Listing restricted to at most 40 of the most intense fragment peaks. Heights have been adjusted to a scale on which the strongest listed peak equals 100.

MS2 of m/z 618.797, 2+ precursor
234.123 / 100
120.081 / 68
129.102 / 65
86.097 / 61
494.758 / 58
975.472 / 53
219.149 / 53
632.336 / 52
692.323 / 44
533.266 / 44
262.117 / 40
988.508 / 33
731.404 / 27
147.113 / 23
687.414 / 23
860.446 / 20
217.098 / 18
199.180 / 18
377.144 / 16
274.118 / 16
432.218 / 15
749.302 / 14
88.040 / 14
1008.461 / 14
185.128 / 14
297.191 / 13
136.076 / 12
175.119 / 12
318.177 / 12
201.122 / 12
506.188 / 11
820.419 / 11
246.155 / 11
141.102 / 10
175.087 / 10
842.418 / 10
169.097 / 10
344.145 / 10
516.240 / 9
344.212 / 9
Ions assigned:
m/z 234.123: a2
m/z 120.081: F immonium
m/z 129.102: y1-H2O
m/z 975.472: y9
m/z 632.336: y6
m/z 533.266: y5
m/z 262.117: b2
m/z 731.404: y7
m/z 147.113: y1
m/z 860.446: y8
m/z 377.144: b3
m/z 432.218: y4
m/z 88.040: D immonium
m/z 318.177: y3
m/z 201.122: int(VT)
m/z 506.188: b4
m/z 344.145: int(DEV)
m/z 516.240: y5-NH3
Suggested sequence: NFDEVVTNNGK
Posterior probability: 99%
Modifications: none | Calculated monoisotopic mass: 1235.5782 Da | Bonds covered: 8 of 10 | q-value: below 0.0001 | Species: Nasonia vitripennis | Precursor neutral mass: 1235.579 Da | Order not fixed by the main ion series: N1-F2, N9-G10

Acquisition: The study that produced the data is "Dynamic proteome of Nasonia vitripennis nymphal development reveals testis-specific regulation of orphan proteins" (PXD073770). The sample was prepared from Nasonia vitripennis. Proteolysis was carried out with trypsin. Source instrument: Q Exactive HF.